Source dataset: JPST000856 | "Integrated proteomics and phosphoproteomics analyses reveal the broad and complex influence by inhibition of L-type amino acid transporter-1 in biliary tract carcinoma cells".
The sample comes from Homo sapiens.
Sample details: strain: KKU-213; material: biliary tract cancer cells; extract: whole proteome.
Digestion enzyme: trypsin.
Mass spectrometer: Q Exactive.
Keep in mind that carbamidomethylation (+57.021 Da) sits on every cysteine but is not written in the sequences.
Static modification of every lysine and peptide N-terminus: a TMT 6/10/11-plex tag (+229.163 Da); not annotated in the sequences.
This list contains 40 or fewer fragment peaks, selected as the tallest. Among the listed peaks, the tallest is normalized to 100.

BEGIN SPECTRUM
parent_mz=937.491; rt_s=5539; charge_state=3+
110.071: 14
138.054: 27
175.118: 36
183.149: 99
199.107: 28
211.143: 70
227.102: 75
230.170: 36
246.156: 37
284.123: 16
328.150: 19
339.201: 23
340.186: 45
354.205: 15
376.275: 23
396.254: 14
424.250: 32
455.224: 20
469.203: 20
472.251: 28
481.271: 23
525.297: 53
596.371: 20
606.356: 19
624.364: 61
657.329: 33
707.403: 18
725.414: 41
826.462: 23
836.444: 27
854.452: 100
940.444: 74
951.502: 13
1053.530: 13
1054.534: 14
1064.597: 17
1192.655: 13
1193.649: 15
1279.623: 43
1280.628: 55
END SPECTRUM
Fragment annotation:
175.118: y1 +R
246.156: y2 +A
472.251: y4 +PE
657.329: y6 +GQ
940.444: y9 +PGE
1053.530: y10 +L
1279.623: y12 +PE
424.250: b2 +GH
525.297: b3 +T
624.364: b4 +V
725.414: b5 +T
854.452: b6 +E
951.502: b7 +P
1064.597: b8 +I
1192.655: b9 +Q
455.224: y4-NH3
606.356: b4-H2O
707.403: b5-H2O
354.205: b5-H2O 2+
836.444: b6-H2O
396.254: a2
596.371: a4
826.462: a6
183.149: internal-PI-CO
199.107: internal-EP-CO
211.143: internal-PI
227.102: internal-EP
284.123: internal-PGE
328.150: internal-TEP
339.201: internal-PIQ
340.186: internal-EPI
469.203: internal-PGEGQ
110.071: imm H
230.170: tag ion
1054.534: y10 isotope
1193.649: b9 isotope
1280.628: y12 isotope
Sequence: GHTVTEPIQPLEPELPGEGQPEAR, probability 99%
Modified residues: only the fixed ones
Molecular formula: C120[13C]4H197N32[15N]O41
Share of listed intensity explained: 95%
Backbone bonds with an ion: 15 of 23
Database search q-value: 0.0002
Protein: DNA-directed RNA polymerase I subunit RPA34 (POLR1G, O15446)
Location: 431-454
Order taken from the database: G1-H2, P10-E12, P13-E14, P16-E18, G19-Q20, P21-E22